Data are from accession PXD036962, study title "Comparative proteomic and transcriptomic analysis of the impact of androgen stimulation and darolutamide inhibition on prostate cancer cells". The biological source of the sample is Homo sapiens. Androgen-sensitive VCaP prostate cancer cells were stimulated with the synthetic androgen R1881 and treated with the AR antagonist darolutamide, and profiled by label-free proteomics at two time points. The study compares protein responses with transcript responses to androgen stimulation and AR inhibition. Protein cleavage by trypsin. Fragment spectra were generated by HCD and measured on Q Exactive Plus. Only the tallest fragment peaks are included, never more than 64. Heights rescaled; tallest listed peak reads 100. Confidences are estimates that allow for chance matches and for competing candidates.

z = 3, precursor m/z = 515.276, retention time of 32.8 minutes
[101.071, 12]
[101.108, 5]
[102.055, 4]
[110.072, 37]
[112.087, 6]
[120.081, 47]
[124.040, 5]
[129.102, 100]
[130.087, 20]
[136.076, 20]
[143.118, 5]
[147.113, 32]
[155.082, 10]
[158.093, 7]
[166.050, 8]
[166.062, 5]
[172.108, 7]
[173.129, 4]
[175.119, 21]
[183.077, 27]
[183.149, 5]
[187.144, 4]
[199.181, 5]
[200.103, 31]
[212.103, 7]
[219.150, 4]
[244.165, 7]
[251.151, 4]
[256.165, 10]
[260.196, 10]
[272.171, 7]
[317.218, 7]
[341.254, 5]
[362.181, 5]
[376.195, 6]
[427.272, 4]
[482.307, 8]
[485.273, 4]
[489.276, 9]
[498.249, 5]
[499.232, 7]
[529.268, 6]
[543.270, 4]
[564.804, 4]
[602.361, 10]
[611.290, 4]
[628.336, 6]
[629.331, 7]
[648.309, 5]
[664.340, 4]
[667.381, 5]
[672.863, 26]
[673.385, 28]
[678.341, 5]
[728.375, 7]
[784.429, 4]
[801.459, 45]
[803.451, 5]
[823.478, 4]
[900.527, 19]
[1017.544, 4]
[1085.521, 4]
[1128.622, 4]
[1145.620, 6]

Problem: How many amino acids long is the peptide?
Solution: Residues: 13.

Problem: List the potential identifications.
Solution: AQAQQGHRPYFLK (very strong)

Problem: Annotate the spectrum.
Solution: 147.113 is y1, 260.196 is y2, 667.381 is y5, 823.478 is y6, 1145.620 is y9, 672.863 is y11 2+, 200.103 is b2, 129.102 is y1-H2O, 130.087 is y1-NH3, 564.804 is y9-NH3 2+, 728.375 is y12-NH3 2+, 183.077 is b2-NH3, 172.108 is a2, 101.071 is immonium Q, 101.108 is immonium K, 110.072 is immonium H, 112.087 is immonium R-NH3, 120.081 is immonium F, 136.076 is immonium Y

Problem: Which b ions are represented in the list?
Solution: b2.

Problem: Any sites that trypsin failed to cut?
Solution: None present.

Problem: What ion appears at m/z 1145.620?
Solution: What appears at m/z 1145.620 is y9, namely the last 9 residues (QGHRPYFLK), charge 1+.

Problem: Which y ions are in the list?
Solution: y1, y2, y5, y6, y9 and y11.